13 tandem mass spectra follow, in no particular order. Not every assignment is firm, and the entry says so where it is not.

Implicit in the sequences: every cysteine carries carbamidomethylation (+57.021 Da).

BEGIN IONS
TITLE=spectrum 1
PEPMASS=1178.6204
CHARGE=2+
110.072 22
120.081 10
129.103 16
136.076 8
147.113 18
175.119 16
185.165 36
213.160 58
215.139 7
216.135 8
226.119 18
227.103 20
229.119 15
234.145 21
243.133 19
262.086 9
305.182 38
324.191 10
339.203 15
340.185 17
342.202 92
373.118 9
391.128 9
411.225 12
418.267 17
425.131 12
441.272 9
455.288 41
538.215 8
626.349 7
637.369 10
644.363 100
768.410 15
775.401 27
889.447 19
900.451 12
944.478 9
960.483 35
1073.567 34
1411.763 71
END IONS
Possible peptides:
- LVELVENM(+15.99)PQILANMPEIASK at M+1 - 99%
Calculated mass: 2354.2226 Da
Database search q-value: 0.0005
Identified fragments:
147.113 → y1 +K
234.145 → y2 +S
305.182 → y3 +A
418.267 → y4 +I
644.363 → y6 +PE
775.401 → y7 +M
889.447 → y8 +N
960.483 → y9 +A
1073.567 → y10 +L
1411.763 → y13 +PQI
213.160 → b2 +LV
342.202 → b3 +E
455.288 → b4 +L
944.478 → b8
129.103 → y1-H2O
216.135 → y2-H2O
626.349 → y6-H2O
324.191 → b3-H2O
185.165 → a2
215.139 → internal EL-CO
226.119 → internal PQ
227.103 → internal PE
229.119 → internal VE
243.133 → internal EL
262.086 → internal NM(+15.99)
339.203 → internal PQI
340.185 → internal PEI
373.118 → internal ENM(+15.99)-H2O
391.128 → internal ENM(+15.99)
411.225 → internal PEIA
441.272 → internal VELV
637.369 → internal PQILAN

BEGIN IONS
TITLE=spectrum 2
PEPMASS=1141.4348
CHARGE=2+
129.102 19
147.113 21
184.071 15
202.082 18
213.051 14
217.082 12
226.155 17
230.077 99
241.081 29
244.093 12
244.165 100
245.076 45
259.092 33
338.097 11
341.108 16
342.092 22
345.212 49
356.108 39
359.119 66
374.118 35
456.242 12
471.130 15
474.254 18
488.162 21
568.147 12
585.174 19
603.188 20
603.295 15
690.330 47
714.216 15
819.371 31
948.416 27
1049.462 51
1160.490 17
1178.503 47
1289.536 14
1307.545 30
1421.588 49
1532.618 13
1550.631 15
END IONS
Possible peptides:
- NDEEDEENEETEESEETPK - 90%
Calculated mass: 2280.8513 Da
Identified fragments:
147.113 → y1 +K
244.165 → y2 +P
345.212 → y3 +T
474.254 → y4 +E
603.295 → y5 +E
690.330 → y6 +S
819.371 → y7 +E
948.416 → y8 +E
1049.462 → y9 +T
1178.503 → y10 +E
1307.545 → y11 +E
1421.588 → y12 +N
1550.631 → y13 +E
230.077 → b2 +ND
359.119 → b3 +E
488.162 → b4 +E
603.188 → b5 +D
129.102 → y1-H2O
226.155 → y2-H2O
456.242 → y4-H2O
1160.490 → y10-H2O
1289.536 → y11-H2O
1532.618 → y13-H2O
213.051 → b2-NH3
341.108 → b3-H2O
342.092 → b3-NH3
471.130 → b4-NH3
585.174 → b5-H2O
714.216 → b6-H2O
202.082 → a2
217.082 → internal ES
241.081 → internal EE-H2O
244.093 → internal EN
245.076 → internal DE
259.092 → internal EE
356.108 → internal DEE-H2O
374.118 → internal DEE

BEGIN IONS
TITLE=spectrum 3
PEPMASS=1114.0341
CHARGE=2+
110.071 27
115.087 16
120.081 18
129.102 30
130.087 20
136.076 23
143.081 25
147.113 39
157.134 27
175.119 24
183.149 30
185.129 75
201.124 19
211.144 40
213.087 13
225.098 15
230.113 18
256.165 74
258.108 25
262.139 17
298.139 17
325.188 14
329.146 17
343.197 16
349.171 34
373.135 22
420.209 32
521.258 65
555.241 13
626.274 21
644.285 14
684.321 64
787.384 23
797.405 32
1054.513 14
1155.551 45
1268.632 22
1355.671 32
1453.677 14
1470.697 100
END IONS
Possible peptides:
- IAAADDSIN(+0.98)SITEQLYTASDK - 99%
Calculated mass: 2226.0540 Da
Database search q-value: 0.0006
Identified fragments:
147.113 → y1 +K
262.139 → y2 +D
349.171 → y3 +S
420.209 → y4 +A
521.258 → y5 +T
684.321 → y6 +Y
797.405 → y7 +L
1054.513 → y9 +EQ
1155.551 → y10 +T
1268.632 → y11 +I
1355.671 → y12 +S
1470.697 → y13 +N(+0.98)
185.129 → b2 +IA
256.165 → b3 +A
644.285 → b7
129.102 → y1-H2O
130.087 → y1-NH3
1453.677 → y13-NH3
626.274 → b7-H2O
157.134 → a2
115.087 → internal AA-CO
143.081 → internal AA
201.124 → internal SI
230.113 → internal EQ-CO
258.108 → internal EQ
329.146 → internal AAAD
373.135 → internal AADD
136.076 → Imm-Y

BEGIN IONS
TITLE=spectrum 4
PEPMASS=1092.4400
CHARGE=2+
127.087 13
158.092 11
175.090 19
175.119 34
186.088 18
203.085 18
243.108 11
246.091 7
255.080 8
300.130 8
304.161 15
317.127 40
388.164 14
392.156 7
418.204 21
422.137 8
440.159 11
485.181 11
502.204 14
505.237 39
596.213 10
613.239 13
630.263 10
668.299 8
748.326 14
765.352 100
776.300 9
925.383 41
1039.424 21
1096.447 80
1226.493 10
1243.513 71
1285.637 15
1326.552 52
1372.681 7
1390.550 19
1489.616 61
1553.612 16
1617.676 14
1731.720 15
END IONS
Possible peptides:
- AMNANQYM(+15.99)FGNCPYSNER at M+1 - 99%
Calculated mass: 2181.8666 Da
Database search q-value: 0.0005
Identified fragments:
175.119 → y1 +R
304.161 → y2 +E
418.204 → y3 +N
505.237 → y4 +S
668.299 → y5 +Y
765.352 → y6 +P
925.383 → y7 +C
1039.424 → y8 +N
1096.447 → y9 +G
1243.513 → y10 +F
1390.550 → y11 +M(+15.99)
1553.612 → y12 +Y
203.085 → b2 +AM
317.127 → b3 +N
388.164 → b4 +A
502.204 → b5 +N
630.263 → b6 +Q
158.092 → y1-NH3
748.326 → y6-NH3
1226.493 → y10-NH3
1326.552 → y11-CH4SO
1489.616 → y12-CH4SO
1617.676 → y13-CH4SO
1731.720 → y14-CH4SO
485.181 → b5-NH3
613.239 → b6-NH3
776.300 → b7-NH3
175.090 → a2
186.088 → internal NA
243.108 → internal NQ
246.091 → internal MN
300.130 → internal NAN

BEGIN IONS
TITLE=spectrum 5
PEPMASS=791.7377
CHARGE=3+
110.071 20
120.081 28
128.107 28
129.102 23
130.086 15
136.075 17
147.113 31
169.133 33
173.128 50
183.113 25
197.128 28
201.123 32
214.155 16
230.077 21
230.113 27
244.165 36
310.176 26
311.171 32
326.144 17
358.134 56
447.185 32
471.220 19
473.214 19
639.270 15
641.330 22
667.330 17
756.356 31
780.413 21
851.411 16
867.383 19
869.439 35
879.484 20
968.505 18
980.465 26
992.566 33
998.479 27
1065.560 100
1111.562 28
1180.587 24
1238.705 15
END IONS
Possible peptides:
- VTQIESDHGLIDPVLDW(+31.99)LYK - 40%
- none of these - 60%
Identified fragments:
147.113 → y1 +K
310.176 → y2 +Y
641.330 → y4 +W(+31.99)L
756.356 → y5 +D
869.439 → y6 +L
968.505 → y7 +V
1065.560 → y8 +P
1180.587 → y9 +D
201.123 → b2 +VT
129.102 → y1-H2O
130.086 → y1-NH3
183.113 → b2-H2O
311.171 → b3-H2O
173.128 → a2
169.133 → internal PV-CO
197.128 → internal PV
230.113 → internal TQ
447.185 → internal LDW(+31.99)
110.071 → Imm-H
136.075 → Imm-Y

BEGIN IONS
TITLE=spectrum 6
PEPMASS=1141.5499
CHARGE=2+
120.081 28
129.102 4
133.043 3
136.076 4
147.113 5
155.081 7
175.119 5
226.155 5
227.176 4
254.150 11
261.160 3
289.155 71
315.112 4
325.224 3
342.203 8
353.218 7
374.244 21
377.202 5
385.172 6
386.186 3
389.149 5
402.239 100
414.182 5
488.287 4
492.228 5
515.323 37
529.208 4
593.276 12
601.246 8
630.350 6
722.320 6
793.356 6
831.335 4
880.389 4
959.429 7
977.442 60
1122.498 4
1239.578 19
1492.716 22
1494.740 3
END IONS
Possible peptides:
- (+27.99)-IFLIDCPGVVYPSAETDTEK - 90%
Calculated mass: 2281.0824 Da
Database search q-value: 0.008
Identified fragments:
147.113 → y1 +K
377.202 → y3 +TE
492.228 → y4 +D
593.276 → y5 +T
722.320 → y6 +E
793.356 → y7 +A
880.389 → y8 +S
977.442 → y9 +P
1239.578 → y11 +VY
1492.716 → y14 +PGV
289.155 → b2 +(+27.99)-IF
402.239 → b3 +L
515.323 → b4 +I
630.350 → b5 +D
129.102 → y1-H2O
959.429 → y9-H2O
1122.498 → y10-H2O
261.160 → a2
374.244 → a3
155.081 → internal PG
227.176 → internal LI
254.150 → internal PGV
315.112 → internal CPG
342.203 → internal LID
353.218 → internal PGVV
385.172 → internal PSAE
389.149 → internal IDC
414.182 → internal CPGV
601.246 → internal PSAETD
120.081 → Imm-F
133.043 → Imm-C(cam)
136.076 → Imm-Y

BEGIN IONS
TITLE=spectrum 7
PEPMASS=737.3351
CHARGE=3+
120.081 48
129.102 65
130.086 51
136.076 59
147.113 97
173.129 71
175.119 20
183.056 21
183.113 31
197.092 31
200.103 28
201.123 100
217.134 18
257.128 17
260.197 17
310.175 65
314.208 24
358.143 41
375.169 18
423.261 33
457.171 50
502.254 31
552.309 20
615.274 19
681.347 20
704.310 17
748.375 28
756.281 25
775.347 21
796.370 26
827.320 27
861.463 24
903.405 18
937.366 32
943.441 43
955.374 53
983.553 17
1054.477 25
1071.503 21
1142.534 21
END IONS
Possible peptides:
- EVM(+15.99)QEVAQLAQFDEELYK + an aluminium ion in place of three protons (+23.958 Da) (site open) - 90%
Identified fragments:
147.113 → y1 +K
310.175 → y2 +Y
423.261 → y3 +L
552.309 → y4 +E
681.347 → y5 +E
796.370 → y6 +D
943.441 → y7 +F
1071.503 → y8 +Q
1142.534 → y9 +A
756.281 → b6
827.320 → b7 +A
955.374 → b8 +Q
129.102 → y1-H2O
130.086 → y1-NH3
1054.477 → y8-NH3
358.143 → b3-H2O
937.366 → b8-H2O
201.123 → a2
200.103 → internal AQ
375.169 → internal VM(+15.99)Q
120.081 → Imm-F
136.076 → Imm-Y

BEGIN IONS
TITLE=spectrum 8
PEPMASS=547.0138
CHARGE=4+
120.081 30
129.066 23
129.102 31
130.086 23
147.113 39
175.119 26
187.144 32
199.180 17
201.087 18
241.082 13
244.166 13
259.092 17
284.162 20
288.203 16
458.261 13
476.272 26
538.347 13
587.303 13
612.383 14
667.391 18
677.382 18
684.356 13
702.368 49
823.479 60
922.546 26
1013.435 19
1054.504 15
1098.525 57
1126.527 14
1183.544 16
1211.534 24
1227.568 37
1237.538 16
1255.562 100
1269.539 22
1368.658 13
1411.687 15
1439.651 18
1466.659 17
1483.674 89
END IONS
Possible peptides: none found

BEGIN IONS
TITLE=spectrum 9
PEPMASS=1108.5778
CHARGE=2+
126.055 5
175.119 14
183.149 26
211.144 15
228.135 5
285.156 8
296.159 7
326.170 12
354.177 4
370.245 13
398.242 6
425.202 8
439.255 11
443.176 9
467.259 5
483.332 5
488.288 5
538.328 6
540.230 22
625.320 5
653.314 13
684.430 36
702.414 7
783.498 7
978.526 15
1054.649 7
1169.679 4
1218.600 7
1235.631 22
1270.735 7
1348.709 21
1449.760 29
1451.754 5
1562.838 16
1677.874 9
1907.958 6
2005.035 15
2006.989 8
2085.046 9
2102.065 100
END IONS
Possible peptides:
- IPPTEDITLQEFETLALER at M+1 - 99%
Calculated mass: 2214.1420 Da
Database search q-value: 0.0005
Identified fragments:
175.119 → y1 +R
488.288 → y4 +ALE
702.414 → y6 +TL
978.526 → y8 +FE
1235.631 → y10 +QE
1348.709 → y11 +L
1449.760 → y12 +T
1562.838 → y13 +I
1677.874 → y14 +D
1907.958 → y16 +TE
2102.065 → y18 +PP
211.144 → b2 +IP
653.314 → b6
1218.600 → y10-NH3
2085.046 → y18-NH3
183.149 → a2
625.320 → a6
296.159 → internal PPT
425.202 → internal PPTE
443.176 → internal PTED
540.230 → internal PPTED

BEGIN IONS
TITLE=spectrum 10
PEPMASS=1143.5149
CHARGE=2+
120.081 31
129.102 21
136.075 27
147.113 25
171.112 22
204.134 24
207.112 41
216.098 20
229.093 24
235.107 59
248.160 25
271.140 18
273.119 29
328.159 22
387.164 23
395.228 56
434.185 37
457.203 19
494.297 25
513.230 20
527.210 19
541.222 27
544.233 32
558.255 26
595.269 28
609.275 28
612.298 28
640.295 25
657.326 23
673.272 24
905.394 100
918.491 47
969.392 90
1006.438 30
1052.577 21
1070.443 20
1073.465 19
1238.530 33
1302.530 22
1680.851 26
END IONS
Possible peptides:
- LSENNVEVVTMTPGSM(+15.99)FHMF - 80%
- LSENNVEVVTMTP(+15.99)GSMFHMF - 10%
The site of the modification is ambiguous.
Identified fragments for the leading candidate:
434.185 → y3 +HMF
969.392 → y8
1070.443 → y9 +T
1302.530 → y11 +TM
558.255 → b5
657.326 → b6 +V
905.394 → y8-CH4SO
1006.438 → y9-CH4SO
1238.530 → y11-CH4SO
541.222 → b5-NH3
640.295 → b6-NH3
328.159 → internal NNV
457.203 → internal ENNV
673.272 → internal PGSM(+15.99)FH
120.081 → Imm-F

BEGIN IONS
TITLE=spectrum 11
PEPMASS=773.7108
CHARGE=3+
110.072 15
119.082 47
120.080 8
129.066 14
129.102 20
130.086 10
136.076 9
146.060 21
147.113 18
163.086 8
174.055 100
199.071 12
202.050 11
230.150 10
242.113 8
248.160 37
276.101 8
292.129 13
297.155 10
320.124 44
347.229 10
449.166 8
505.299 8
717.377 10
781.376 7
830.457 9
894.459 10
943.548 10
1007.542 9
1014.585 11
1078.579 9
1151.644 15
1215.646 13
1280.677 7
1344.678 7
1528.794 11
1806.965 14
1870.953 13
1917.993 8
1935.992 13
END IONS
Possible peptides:
- TW(+31.99)EGGVEALEHALLM(+15.99)ESAVTK - 90%
Calculated mass: 2318.1100 Da
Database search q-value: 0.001
Identified fragments:
147.113 → y1 +K
248.160 → y2 +T
347.229 → y3 +V
505.299 → y5 +SA
781.376 → y7 +M(+15.99)E
894.459 → y8 +L
1007.542 → y9 +L
1078.579 → y10 +A
1215.646 → y11 +H
1344.678 → y12 +E
1528.794 → y14 +AL
1870.953 → y18
320.124 → b2 +TW(+31.99)
449.166 → b3 +E
129.102 → y1-H2O
130.086 → y1-NH3
230.150 → y2-H2O
717.377 → y7-CH4SO
830.457 → y8-CH4SO
943.548 → y9-CH4SO
1014.585 → y10-CH4SO
1151.644 → y11-CH4SO
1280.677 → y12-CH4SO
1806.965 → y18-CH4SO
1935.992 → y19-CH4SO
292.129 → a2
110.072 → Imm-H

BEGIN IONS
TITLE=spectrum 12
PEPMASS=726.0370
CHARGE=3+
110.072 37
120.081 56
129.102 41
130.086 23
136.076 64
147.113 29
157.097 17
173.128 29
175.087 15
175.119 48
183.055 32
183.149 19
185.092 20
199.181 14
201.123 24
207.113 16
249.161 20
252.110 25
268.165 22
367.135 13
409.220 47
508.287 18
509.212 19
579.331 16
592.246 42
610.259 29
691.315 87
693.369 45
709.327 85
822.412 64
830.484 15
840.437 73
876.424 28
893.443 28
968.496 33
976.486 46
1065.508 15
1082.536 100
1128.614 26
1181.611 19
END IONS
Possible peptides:
- NHDAATVLATVNQFNAVSFR at M+1 - 99%
Calculated mass: 2174.0869 Da
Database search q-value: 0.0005
Identified fragments:
175.119 → y1 +R
409.220 → y3 +SF
508.287 → y4 +V
579.331 → y5 +A
693.369 → y6 +N
840.437 → y7 +F
968.496 → y8 +Q
1082.536 → y9 +N
1181.611 → y10 +V
252.110 → b2 +NH
367.135 → b3 +D
509.212 → b5 +AA
610.259 → b6 +T
709.327 → b7 +V
822.412 → b8 +L
893.443 → b9 +A
1065.508 → y9-NH3
592.246 → b6-H2O
691.315 → b7-H2O
876.424 → b9-NH3
976.486 → b10-H2O
173.128 → internal TV-CO
201.123 → internal TV
110.072 → Imm-H
120.081 → Imm-F

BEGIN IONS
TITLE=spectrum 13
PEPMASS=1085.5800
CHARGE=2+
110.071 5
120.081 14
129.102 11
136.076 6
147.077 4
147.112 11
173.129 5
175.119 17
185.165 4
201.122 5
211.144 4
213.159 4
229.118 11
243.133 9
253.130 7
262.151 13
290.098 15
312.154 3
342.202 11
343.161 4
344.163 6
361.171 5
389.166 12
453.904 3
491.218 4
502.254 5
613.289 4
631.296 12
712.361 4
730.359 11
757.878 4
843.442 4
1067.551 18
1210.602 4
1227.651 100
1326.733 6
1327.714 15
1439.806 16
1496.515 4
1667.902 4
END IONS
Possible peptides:
- SSDVLEVLVPILYHLNDSR at M+1 - 99%
Calculated mass: 2168.1477 Da
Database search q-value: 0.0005
Identified fragments:
175.119 → y1 +R
262.151 → y2 +S
491.218 → y4 +ND
1227.651 → y10
1326.733 → y11 +V
1439.806 → y12 +L
1667.902 → y14 +EV
290.098 → b3 +SSD
389.166 → b4 +V
502.254 → b5 +L
631.296 → b6 +E
730.359 → b7 +V
843.442 → b8 +L
1210.602 → y10-NH3
613.289 → b6-H2O
712.361 → b7-H2O
147.077 → a2
361.171 → a4
185.165 → internal VL-CO
201.122 → internal EV-CO
211.144 → internal PI
213.159 → internal VL
229.118 → internal EV
243.133 → internal LE
342.202 → internal VLE
343.161 → internal LND
110.071 → Imm-H
136.076 → Imm-Y

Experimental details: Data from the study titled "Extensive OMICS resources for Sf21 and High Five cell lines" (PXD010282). Species listed for the study: Spodoptera frugiperda and Trichoplusia ni. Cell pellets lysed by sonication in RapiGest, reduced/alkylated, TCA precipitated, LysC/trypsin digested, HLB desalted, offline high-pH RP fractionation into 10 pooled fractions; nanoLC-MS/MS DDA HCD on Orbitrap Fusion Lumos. The proteins underwent trypsin digestion. The peak lists were processed by MaxQuant, which moves fragments of known charge to their 1+ m/z.